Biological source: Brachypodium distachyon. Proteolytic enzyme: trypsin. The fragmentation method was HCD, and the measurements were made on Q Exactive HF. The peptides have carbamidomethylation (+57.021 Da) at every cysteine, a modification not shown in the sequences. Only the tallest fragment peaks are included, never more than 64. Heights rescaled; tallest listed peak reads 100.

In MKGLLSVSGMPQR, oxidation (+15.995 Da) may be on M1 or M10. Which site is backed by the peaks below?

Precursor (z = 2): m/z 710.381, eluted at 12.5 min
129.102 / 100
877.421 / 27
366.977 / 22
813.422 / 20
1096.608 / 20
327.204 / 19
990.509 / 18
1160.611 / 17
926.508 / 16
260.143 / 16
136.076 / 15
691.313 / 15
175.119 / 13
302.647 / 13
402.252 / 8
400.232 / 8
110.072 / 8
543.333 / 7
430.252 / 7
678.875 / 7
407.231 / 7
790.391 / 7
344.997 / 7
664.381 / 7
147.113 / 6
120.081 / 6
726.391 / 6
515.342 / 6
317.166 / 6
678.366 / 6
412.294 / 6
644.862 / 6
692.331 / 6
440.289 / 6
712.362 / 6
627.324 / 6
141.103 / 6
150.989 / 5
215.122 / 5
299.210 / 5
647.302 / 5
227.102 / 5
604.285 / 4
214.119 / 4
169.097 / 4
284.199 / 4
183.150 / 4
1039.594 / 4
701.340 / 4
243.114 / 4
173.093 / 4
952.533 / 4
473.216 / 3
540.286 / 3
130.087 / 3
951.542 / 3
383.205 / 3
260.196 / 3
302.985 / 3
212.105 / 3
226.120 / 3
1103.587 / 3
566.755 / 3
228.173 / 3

Agreement with y8 at 877.421, y9 at 990.509 and y11 at 1160.611 is found for M10 but not for M1. M10 is the modified position, so the peptide reads MKGLLSVSGM[+15.9949]PQR.

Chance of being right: 0.99
What each peak is: 877.421 y8 | 813.422 y8-CH4SO | 1096.608 y11-CH4SO | 990.509 y9 | 1160.611 y11 | 926.508 y9-CH4SO | 260.143 b2 | 691.313 y6 | 175.119 y1 | 402.252 a4 | 400.232 y3 | 543.333 b5 | 430.252 b4 | 790.391 y7 | 726.391 y7-CH4SO | 515.342 a5 | 317.166 b3 | 412.294 internal KGLL | 644.862 y12++ | 627.324 y6-CH4SO | 299.210 internal KGL | 604.285 y5 | 284.199 internal GLL | 1039.594 y10-CH4SO | 243.114 b2-NH3 | 540.286 y5-CH4SO | 383.205 y3-NH3 | 1103.587 y10